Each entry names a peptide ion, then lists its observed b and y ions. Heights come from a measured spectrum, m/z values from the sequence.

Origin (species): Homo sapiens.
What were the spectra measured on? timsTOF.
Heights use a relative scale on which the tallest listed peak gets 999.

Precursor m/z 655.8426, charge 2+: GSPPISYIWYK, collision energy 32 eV
310.18 999 y2
452.25 896 b5
496.26 224 y3
539.28 861 b6
609.34 698 y4
772.40 715 y5
859.43 577 y6
1001.51 413 b9
1069.57 715 y8
1166.62 362 y9

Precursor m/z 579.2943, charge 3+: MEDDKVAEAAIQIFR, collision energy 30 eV
218.14 144 y3++
322.19 205 y2
395.18 210 b7++
435.27 441 y3
459.70 247 b8++
491.14 201 b4
495.22 140 b9++
530.73 446 b10++
563.33 990 y4
587.28 184 b11++
619.24 260 b5
676.41 999 y5
718.31 131 b6
738.40 221 y13++
747.45 197 y6
789.34 243 b7
802.92 286 y14++
818.49 116 y7
918.39 72 b8
947.53 92 y8
989.42 293 b9
1018.57 105 y9
1060.46 181 b10
1117.64 133 y10
1173.55 103 b11
1245.73 59 y11

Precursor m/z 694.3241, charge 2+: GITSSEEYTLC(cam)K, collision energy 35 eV
272.16 944 b3
307.14 796 y2
359.19 780 b4
420.23 765 y3
521.28 468 y4
684.34 250 y5
704.31 656 b7
813.38 663 y6
867.37 304 b8
942.42 812 y7
1029.46 999 y8
1116.49 734 y9
1217.54 164 y10
1241.54 375 b11

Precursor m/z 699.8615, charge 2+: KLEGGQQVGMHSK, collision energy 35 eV
234.14 999 y2
371.20 218 y3
371.23 380 b3
502.24 703 y4
559.27 809 y5
658.33 302 y6
741.39 464 b7
840.46 310 b8
897.48 331 b9
914.45 289 y8
971.47 366 y9
1028.49 542 y10
1028.52 246 b10
1157.54 345 y11
1165.58 380 b11
1270.62 549 y12

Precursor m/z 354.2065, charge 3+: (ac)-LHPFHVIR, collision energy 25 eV
262.67 781 y4++
288.20 355 y2
336.20 999 y5++
384.73 395 y6++
387.27 243 y3
390.21 280 b3
524.33 205 y4
671.40 401 y5
768.45 233 y6

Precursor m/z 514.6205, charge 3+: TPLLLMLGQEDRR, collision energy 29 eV
312.19 362 b3
331.22 581 y2
380.69 479 y6++
437.23 339 y7++
502.75 460 y8++
538.36 367 b5
559.29 999 y9++
575.29 209 y4
615.83 739 y10++
672.38 748 y11++
720.90 265 y12++
760.37 274 y6
873.45 195 y7
1004.49 260 y8

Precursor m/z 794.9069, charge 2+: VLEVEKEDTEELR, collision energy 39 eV
288.20 406 y2
342.20 268 b3
417.25 999 y3
441.27 747 b4
647.34 869 y5
698.41 406 b6
762.36 528 y6
827.45 682 b7
891.41 325 y7
942.48 341 b8
1019.50 309 y8
1148.54 650 y9
1247.61 357 y10
1376.65 471 y11

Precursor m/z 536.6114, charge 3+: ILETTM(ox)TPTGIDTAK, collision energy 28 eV
227.18 486 b2
547.31 446 y5
576.28 759 y11++
604.33 386 y6
626.81 793 y12++
691.33 793 y13++
705.35 813 b6
747.87 999 y14++
1151.56 486 y11

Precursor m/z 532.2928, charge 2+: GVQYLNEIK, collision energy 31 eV
260.20 129 y2
285.16 103 b3
389.24 60 y3
448.22 38 b4
503.28 469 y4
561.30 50 b5
616.37 729 y5
675.35 43 b6
779.43 999 y6
804.39 42 b7
907.49 401 y7
917.47 29 b8